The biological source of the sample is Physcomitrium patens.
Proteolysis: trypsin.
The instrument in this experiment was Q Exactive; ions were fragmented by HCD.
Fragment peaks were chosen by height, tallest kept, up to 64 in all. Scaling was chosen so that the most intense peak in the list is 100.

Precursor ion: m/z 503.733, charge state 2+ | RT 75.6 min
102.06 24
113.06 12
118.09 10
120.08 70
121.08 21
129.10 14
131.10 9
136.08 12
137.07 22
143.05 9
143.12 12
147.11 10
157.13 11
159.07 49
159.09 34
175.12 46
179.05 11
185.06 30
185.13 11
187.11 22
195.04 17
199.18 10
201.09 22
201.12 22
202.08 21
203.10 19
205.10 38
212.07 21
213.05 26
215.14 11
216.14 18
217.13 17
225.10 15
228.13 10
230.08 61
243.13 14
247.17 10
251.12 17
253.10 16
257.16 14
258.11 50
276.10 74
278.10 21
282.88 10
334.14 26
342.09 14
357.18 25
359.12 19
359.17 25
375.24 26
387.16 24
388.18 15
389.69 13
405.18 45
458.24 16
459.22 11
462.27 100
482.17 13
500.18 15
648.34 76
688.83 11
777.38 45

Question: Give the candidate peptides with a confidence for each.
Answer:
1. DNEWSTVR 99%

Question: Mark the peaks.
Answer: 102.06 E immonium, 159.09 W immonium, 175.12 y1, 202.08 a2, 212.07 b2-H2O, 213.05 b2-NH3, 230.08 b2, 257.16 y2-NH3, 342.09 b3-NH3, 359.12 b3, 375.24 y3, 462.27 y4, 648.34 y5, 777.38 y6

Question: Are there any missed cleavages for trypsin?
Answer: None present.

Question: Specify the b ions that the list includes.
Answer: b2 and b3.